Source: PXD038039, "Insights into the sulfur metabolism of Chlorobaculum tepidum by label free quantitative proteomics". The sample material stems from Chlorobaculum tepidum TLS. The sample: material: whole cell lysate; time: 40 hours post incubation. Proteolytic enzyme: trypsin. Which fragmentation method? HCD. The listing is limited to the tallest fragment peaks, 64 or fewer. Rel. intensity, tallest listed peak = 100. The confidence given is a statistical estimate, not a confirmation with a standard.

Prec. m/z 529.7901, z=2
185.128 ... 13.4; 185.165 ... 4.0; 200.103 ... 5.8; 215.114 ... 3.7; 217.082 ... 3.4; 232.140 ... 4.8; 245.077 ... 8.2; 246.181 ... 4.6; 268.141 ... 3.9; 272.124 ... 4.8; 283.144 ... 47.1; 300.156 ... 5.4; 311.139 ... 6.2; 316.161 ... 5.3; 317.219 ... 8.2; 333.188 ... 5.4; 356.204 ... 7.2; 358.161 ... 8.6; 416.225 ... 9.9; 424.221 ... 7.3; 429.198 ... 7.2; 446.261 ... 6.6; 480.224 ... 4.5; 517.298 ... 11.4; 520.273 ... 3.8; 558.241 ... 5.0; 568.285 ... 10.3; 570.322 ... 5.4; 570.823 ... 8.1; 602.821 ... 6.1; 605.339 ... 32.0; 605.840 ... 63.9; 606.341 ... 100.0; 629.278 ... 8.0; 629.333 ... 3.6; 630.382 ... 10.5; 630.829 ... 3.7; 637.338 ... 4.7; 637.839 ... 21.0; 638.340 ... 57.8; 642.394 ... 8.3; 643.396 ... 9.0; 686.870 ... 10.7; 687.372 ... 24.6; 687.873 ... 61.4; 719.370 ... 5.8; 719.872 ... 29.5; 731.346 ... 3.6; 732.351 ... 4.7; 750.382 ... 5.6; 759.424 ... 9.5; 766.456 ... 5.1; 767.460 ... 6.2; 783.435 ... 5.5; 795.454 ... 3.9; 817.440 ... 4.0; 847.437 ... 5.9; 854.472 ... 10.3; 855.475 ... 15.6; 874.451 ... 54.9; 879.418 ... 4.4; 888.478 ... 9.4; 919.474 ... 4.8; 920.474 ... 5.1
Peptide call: AIDELAEAVK
Posterior probability: 99%
PTMs: none
Calculated monoisotopic mass: 1057.5655 Da
Precursor mass error: +0.1 ppm
Observed mass: 1057.566 Da
Ions assigned: y8 at 874.451, b2 at 185.128, y5 at 517.298, y6 at 630.382, y7 at 759.424, y3 at 317.219, b4 at 429.198, y4 at 446.261, b3 at 300.156, y2 at 246.181